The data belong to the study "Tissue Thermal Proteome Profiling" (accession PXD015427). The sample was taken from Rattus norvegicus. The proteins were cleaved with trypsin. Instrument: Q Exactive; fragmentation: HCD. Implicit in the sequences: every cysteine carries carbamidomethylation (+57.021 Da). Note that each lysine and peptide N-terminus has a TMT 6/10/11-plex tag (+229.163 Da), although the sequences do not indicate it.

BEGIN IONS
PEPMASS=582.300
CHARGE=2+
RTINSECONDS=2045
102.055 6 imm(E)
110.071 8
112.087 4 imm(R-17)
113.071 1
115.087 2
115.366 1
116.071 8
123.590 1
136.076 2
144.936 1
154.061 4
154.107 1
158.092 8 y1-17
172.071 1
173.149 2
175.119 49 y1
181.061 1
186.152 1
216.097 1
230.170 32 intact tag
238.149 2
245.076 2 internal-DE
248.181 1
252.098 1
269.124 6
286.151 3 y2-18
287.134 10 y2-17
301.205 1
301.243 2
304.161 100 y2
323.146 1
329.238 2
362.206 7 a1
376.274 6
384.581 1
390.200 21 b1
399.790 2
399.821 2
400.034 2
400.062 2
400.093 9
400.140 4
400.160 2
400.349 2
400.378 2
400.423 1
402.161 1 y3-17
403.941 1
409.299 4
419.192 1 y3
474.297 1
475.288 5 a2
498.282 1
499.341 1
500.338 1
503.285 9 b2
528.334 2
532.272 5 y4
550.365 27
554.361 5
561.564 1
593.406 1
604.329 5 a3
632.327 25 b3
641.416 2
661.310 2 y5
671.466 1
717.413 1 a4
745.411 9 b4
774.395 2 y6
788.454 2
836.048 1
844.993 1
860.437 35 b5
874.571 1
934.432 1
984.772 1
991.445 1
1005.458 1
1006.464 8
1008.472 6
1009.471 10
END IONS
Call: CIELDER [99%]
Mods: only the fixed ones | Elemental formula: C45[13C]4H83N12[15N]O17S | Theoretical neutral mass: 1162.5855 Da | Protein match: COP9 signalosome complex subunit 3 (Cops3, Q68FW9) | Protein positions: 383-389 | Neutral mass: 1162.585 Da | Order taken from the database: none